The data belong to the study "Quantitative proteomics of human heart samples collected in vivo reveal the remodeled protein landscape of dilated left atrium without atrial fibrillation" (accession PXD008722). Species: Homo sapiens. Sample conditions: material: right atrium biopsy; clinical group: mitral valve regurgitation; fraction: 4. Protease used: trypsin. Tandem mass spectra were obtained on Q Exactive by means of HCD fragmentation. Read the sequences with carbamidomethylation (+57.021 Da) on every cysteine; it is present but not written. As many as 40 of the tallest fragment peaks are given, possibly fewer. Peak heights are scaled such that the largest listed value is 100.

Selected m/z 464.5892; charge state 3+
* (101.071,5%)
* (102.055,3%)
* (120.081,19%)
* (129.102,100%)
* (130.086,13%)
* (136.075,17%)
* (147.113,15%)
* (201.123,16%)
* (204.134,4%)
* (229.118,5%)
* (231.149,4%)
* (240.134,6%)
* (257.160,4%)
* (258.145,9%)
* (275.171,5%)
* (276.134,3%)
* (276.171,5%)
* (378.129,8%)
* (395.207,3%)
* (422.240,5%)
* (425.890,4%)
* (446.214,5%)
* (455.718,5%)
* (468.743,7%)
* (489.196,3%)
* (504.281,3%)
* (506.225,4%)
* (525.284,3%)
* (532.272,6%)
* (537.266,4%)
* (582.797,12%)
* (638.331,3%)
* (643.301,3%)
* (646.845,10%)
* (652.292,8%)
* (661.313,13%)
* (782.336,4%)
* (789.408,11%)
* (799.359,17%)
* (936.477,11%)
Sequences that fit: {"VKDIFKEEQQK": "99%"}
PTMs: none; Monoisotopic mass: 1390.7456 Da; Precursor error: +0.1 ppm; Intensity explained: 67%; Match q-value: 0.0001; Source protein: Glycerol-3-phosphate acyltransferase 3 (GPAT3, Q53EU6); Taxon: Homo sapiens; Measured neutral mass: 1390.746 Da
Peak identities:
y1	147.113
y2	275.171
y4	532.272
y5	661.313
y6	789.408
y6^2	395.207
y7	936.477
y7^2	468.743
y8^2	525.284
y9^2	582.797
y10^2	646.845
y1-18	129.102
y1-17	130.086
y2-18	257.160
y2-17	258.145
y5-18	643.301
y10-17^2	638.331
KDIF internal	504.281
Imm-Q	101.071
Imm-E	102.055
Imm-F	120.081